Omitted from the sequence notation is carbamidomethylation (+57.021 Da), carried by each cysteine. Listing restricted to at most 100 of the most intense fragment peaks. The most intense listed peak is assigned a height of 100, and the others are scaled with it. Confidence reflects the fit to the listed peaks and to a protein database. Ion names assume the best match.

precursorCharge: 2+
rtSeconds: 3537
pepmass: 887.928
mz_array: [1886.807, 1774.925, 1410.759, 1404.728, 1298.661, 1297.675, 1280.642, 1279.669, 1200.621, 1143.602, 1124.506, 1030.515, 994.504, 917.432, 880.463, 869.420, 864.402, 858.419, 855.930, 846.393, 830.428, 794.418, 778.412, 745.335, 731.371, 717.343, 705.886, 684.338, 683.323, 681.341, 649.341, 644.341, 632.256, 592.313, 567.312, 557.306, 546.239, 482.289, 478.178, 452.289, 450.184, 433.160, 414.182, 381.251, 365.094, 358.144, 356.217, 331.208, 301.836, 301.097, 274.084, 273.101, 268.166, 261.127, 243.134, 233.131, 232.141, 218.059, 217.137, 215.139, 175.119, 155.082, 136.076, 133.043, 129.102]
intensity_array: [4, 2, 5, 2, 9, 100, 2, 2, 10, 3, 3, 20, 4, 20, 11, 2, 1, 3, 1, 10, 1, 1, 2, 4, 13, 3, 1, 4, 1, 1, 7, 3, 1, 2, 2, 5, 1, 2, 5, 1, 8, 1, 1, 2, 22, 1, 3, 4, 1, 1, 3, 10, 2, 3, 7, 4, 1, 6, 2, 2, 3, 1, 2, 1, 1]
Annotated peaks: 175.119 is y1; 331.208 is y3; 557.306 is y5; 644.341 is y6; 731.371 is y7; 846.393 is y8; 917.432 is y9; 1030.515 is y10; 1143.602 is y11; 1200.621 is y12; 1297.675 is y13; 649.341 is y13^2; 1410.759 is y14; 705.886 is y14^2; 218.059 is b2; 365.094 is b3; 478.178 is b4; 632.256 is b6; 745.335 is b7; 858.419 is b8; 1279.669 is y13-H2O; 1280.642 is y13-NH3; 301.097 is b3-CH4SO; 414.182 is b4-CH4SO; 681.341 is b7-CH4SO; 794.418 is b8-CH4SO; 450.184 is a4; 717.343 is a7; 830.428 is a8; 855.930 is precursor-CH4SO^2; 155.082 is int. PG; 233.131 is int. M[Oxidation]L-CO; 261.127 is int. M[Oxidation]L; 268.166 is int. LPG; 381.251 is int. LPGL; 452.289 is int. PGLLA; 567.312 is int. PGLLAD; 133.043 is imm. C(cam)
Assignment: GCM[Oxidation]LPGLLADSSPEGVR
Match confidence: 99%
Modified residues: oxidation on M3
Elemental formula: C73H123N21O26S2
Monoisotopic mass: 1773.8390 Da
Share of listed intensity explained: 77%
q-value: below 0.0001
Precursor neutral mass: 1773.841 Da
Order not shown by the fragments: G1-C2, P13-E14, G15-V16

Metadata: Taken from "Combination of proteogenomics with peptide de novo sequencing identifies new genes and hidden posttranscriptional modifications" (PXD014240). In terms of species, the sample is from Sordaria macrospora. Sample details: strain: R19027 (wild type); genotype: wild type; genome: PRJNA391581; material: mycelium; time: 7 days; medium: BMM liquid medium; method: trypsin digestion, pH 8. Proteolysis was carried out with trypsin.